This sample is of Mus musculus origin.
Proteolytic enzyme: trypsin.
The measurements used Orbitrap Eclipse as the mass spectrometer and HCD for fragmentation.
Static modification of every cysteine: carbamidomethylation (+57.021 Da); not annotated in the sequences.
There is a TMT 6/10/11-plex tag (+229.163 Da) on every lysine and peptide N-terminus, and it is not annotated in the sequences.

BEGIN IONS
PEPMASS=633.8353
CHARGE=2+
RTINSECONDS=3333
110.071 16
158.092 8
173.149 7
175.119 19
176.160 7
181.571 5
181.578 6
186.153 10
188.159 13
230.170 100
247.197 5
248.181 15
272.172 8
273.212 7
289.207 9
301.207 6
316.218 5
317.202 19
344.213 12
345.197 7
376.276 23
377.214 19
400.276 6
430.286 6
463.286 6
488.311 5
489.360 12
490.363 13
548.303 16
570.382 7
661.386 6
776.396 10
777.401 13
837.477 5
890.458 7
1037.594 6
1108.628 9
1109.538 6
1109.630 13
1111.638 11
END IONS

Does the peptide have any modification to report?
Modifications to report: none.

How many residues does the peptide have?
10 amino acid residues.

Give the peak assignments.
175.119 = y1 +R | 377.214 = y3 +TT | 776.396 = y8 | 344.213 = b1 +N | 548.303 = b3 +FG | 661.386 = b4 +I | 890.458 = b7 +GGD | 158.092 = y1-NH3 | 316.218 = a1 | 463.286 = a2 | 230.170 = tag ion

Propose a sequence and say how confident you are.
NFGIGGDTTR, probability 0.99

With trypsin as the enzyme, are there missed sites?
No missed sites.

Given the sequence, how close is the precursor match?
The computed m/z is 633.8356; the error is therefore -0.5 ppm.

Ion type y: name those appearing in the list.
y1, y3 and y8.